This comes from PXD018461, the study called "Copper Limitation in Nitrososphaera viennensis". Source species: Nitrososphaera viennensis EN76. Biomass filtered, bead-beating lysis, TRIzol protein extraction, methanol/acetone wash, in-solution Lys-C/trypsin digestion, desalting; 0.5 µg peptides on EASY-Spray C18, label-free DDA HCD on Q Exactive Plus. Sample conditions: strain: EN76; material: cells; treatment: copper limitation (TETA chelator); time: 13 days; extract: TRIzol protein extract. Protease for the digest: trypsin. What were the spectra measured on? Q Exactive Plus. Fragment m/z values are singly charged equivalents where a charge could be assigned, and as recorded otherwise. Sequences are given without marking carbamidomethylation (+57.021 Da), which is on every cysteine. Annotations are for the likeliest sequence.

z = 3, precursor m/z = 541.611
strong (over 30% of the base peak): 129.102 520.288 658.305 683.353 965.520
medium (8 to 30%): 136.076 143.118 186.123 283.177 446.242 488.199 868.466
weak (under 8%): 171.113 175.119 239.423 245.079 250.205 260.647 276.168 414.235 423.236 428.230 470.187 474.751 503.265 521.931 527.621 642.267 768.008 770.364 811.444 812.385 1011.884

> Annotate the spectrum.
175.119 (y1) | 276.168 (y2) | 423.236 (y3) | 520.288 (y4) | 260.647 (y4++) | 683.353 (y5) | 811.444 (y6) | 868.466 (y7) | 965.520 (y8) | 171.113 (b2) | 414.235 (b4) | 658.305 (b6) | 812.385 (b8) | 503.265 (y4-NH3) | 474.751 (y8-NH3++) | 143.118 (a2) | 186.123 (internal GK) | 245.079 (internal DE) | 283.177 (internal PGK) | 446.242 (internal PGKY) | 488.199 (internal KDED) | 136.076 (imm(Y))

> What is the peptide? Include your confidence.
- GLKDEDPGKYPFTR, probability 0.99

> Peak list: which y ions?
y1, y2, y3, y4, y5, y6, y7 and y8.

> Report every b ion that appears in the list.
b2, b4, b6 and b8.

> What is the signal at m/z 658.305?
m/z 658.305 is assigned as b6, that is, the first 6 residues (GLKDED), charge 1+.

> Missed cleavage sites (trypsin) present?
Cleavage was missed after K3 and K9, for a total of 2.